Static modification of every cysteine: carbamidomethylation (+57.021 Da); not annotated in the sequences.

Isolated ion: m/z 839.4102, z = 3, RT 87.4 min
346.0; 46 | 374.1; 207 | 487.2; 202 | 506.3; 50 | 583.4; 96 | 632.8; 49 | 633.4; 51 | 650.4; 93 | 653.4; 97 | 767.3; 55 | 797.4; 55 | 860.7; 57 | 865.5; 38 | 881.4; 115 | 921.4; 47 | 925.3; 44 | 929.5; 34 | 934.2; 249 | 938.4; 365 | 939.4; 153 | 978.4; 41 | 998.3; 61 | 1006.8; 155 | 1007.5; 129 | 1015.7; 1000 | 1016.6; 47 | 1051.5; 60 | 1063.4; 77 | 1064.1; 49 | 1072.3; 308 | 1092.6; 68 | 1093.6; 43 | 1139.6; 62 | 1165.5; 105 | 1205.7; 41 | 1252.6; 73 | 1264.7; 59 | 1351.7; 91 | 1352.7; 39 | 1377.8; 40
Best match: [+27.9949]-TMIIYFDQVLVNIGNNFDSER
P(correct): 75%
Lower-ranked matches: T[+27.9949]MIIYFDQVLVNIGNNFDSER 10%; other 15%
The doubt is over which residue is modified.
Ion assignments (first sequence): 506.3 (y4) | 653.4 (y5) | 767.3 (y6) | 881.4 (y7) | 938.4 (y8) | 1051.5 (y9) | 1165.5 (y10) | 583.4 (y10 2+) | 1264.7 (y11) | 632.8 (y11 2+) | 1377.8 (y12) | 860.7 (y15 2+) | 934.2 (y16 2+) | 1015.7 (y17 2+) | 1072.3 (y18 2+) | 374.1 (b3) | 487.2 (b4) | 650.4 (b5) | 797.4 (b6) | 1139.6 (b9) | 1252.6 (b10) | 1351.7 (b11) | 921.4 (y8-NH3) | 1006.8 (y17-H2O 2+ or y17-NH3 2+) | 939.4 (y8 isotope) | 1352.7 (b11 isotope)

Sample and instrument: Species listed for the study: Mus musculus and Rattus norvegicus. Sample details: material: brain membrane fraction; treatment: affinity purification with anti-NRX1-3; method: Orbitrap Elite, CID top10. enzyme=trypsin. Spectra were acquired by CID fragmentation. The fragment scans are low resolution (about ±0.5 m/z).